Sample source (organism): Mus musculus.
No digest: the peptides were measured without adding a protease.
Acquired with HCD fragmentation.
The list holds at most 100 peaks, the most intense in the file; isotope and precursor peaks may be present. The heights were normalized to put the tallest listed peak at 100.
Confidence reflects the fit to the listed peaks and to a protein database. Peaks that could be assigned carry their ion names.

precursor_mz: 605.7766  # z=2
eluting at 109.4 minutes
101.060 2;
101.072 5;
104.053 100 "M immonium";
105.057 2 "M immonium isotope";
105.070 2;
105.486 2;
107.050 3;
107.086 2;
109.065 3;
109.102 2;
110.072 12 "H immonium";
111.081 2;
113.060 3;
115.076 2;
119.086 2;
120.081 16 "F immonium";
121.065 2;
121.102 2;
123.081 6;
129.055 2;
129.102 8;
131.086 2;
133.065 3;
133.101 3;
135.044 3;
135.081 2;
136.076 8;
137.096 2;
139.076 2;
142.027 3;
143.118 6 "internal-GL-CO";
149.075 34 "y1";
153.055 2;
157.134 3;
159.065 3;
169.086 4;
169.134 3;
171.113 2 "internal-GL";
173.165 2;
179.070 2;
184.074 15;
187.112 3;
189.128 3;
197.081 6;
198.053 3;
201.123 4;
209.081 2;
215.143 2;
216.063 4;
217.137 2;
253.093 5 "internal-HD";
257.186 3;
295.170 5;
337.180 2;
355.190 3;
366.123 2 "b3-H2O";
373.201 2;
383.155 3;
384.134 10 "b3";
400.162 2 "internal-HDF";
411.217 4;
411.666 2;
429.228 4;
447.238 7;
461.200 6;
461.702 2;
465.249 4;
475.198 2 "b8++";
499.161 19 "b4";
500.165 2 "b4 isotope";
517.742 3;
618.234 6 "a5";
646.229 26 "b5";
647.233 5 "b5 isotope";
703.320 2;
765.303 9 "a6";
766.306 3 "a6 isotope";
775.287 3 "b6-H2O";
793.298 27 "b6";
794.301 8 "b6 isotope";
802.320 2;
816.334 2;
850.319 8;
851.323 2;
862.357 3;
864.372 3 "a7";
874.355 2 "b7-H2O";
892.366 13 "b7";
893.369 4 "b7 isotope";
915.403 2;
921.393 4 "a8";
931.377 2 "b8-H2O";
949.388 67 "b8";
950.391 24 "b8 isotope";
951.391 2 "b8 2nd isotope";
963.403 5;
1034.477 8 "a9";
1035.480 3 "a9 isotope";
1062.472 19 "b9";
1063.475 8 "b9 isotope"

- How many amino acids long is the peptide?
  10 residues in total.

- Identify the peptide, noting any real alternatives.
  DMHDFFVGLM-(amid) (0.99)

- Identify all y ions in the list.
  y1.